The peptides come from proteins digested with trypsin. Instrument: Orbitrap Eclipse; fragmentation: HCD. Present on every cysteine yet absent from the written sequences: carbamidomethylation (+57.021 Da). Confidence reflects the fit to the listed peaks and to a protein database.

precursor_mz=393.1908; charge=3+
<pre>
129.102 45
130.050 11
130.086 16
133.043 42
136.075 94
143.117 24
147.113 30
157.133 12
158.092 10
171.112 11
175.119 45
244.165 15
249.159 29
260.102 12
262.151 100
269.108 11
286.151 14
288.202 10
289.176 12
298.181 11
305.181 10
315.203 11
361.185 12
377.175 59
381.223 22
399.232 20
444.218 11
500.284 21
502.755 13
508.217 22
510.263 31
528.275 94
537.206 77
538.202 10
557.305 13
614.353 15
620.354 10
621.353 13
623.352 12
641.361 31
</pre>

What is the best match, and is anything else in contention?
1) ERLELCDSR - confident

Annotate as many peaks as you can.
262.151: y2
528.275: b4
537.206: y4
377.175: y3
175.119: y1
133.043: immonium C(cam)
510.263: b4-H2O
641.361: b5
381.223: b3-H2O
500.284: a4
399.232: b3
286.151: b2
623.352: b5-H2O
260.102: y4-H2O(2+)
269.108: y4(2+)
158.092: y1-NH3

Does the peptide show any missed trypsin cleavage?
The number of missed sites is 1: after R2.